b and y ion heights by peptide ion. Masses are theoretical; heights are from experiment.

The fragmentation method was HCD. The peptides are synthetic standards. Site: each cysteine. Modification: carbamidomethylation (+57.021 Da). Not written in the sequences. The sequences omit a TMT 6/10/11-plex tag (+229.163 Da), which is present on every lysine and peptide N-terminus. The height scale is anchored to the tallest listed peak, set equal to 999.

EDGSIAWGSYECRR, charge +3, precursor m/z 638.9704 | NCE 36
175.119 521 y1+
246.129 348 y3++
331.220 87 y2+
359.213 130 b1+
392.182 43 y5++
435.698 87 y6++
464.209 87 y7++
474.240 304 b2+
491.251 87 y3+
531.261 130 b3+
557.248 174 y8++
592.767 87 y9++
618.293 912 b4+
620.293 43 y4+
721.336 652 y12++
731.377 695 b5+
778.849 217 y13++
802.414 999 b6+
870.896 174 b13++
927.410 130 y7+
988.494 43 b7+
1045.515 87 b8+
1113.489 43 y8+
1424.653 43 b11+

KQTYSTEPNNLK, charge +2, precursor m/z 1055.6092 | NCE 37
376.276 649 y1+
489.360 240 y2+
587.428 440 b1+
603.403 170 y3+
648.864 160 b7++
715.487 200 b2+
754.411 70 b9++
811.433 100 b10++
814.498 999 y5+
816.534 130 b3+
867.975 60 b11++
943.541 100 y6+
979.598 130 b4+
1044.589 80 y7+
1066.630 150 b5+
1131.621 150 y8+
1167.677 120 b6+
1294.684 100 y9+
1296.720 450 b7+

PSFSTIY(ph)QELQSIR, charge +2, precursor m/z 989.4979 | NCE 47
175.119 999 y1+
288.203 210 y2+
375.235 270 y3+
414.255 609 b2+
503.294 160 y4+
561.323 340 b3+
616.378 330 y5+
648.355 390 b4+
745.420 80 y6+
749.403 699 b5+
862.487 340 b6+
873.479 50 y7+
1105.517 70 b7+

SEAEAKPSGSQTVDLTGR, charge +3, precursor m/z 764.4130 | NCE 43
175.119 589 y1+
232.140 210 y2+
317.202 380 b1+
333.188 230 y3+
446.245 739 b2+
517.282 470 b3+
537.813 969 b6++
586.340 30 b7++
629.856 110 b8++
646.325 969 b4+
658.367 40 b9++
701.883 200 b10++
717.362 500 b5+
761.415 70 y7+
765.912 40 b11++
787.939 70 y13++
823.457 70 y14++
865.970 30 b13++
923.483 240 b14++
976.506 80 y9+
1033.527 160 y10+
1074.620 50 b6+
1120.559 150 y11+
1217.612 999 y12+

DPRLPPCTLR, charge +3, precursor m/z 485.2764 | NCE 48
175.119 270 y1+
288.203 30 y2+
299.679 40 b3++
323.671 30 y5++
345.197 999 b1+
356.221 30 b4++
372.197 20 y6++
389.251 20 y3+
442.250 20 b2+
549.281 20 y4+
555.316 70 y9++
646.334 90 y5+
743.387 140 y6+
856.471 40 y7+